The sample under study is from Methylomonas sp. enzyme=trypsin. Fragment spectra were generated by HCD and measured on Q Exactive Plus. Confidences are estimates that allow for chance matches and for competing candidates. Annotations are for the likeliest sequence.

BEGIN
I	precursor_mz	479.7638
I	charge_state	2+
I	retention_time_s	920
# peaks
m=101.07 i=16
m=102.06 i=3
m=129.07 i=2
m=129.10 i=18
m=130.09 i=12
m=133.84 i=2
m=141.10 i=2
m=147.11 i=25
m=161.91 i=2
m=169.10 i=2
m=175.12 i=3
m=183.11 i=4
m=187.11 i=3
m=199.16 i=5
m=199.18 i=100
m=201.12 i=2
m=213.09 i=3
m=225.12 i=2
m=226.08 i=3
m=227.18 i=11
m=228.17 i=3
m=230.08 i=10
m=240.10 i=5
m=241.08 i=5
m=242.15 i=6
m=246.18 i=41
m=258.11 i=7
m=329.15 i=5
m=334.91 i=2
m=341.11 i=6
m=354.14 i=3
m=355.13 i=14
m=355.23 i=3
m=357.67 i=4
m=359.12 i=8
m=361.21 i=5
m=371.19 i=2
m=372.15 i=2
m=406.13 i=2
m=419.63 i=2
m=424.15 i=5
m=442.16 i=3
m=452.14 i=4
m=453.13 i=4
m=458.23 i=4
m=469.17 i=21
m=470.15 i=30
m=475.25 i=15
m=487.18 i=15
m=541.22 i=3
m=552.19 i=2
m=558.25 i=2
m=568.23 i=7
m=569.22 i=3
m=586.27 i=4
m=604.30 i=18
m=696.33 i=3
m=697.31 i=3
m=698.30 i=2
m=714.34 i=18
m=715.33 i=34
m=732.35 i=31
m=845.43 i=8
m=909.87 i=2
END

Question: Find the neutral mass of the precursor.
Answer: Mass (neutral) 957.513 Da, computed as (m/z − 1.00728) × 2.

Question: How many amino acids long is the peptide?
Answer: The peptide is 8 residues long.

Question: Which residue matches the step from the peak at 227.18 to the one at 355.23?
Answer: Taking the difference yields 128.05, in agreement with glutamine (Q), residue mass 128.06.

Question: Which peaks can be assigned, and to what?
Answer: 147.11 y1; 246.18 y2; 361.21 y3; 475.25 y4; 604.30 y5; 732.35 y6; 227.18 b2; 355.23 b3; 129.10 y1-H2O; 130.09 y1-NH3; 228.17 y2-H2O; 458.23 y4-NH3; 714.34 y6-H2O; 715.33 y6-NH3; 357.67 y6-H2O++; 199.18 a2; 230.08 int. ND; 240.10 int. QE-H2O; 242.15 int. IQ; 258.11 int. QE; 329.15 int. NDV; 341.11 int. END-H2O; 354.14 int. QEN-H2O; 359.12 int. END; 371.19 int. IQE; 372.15 int. QEN; 487.18 int. QEND; 101.07 imm Q; 102.06 imm E

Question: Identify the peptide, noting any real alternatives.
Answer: LIQENDVK (confidence 0.99)

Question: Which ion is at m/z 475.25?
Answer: Peak m/z 475.25 -> y4: the last 4 residues (NDVK), charge 1+.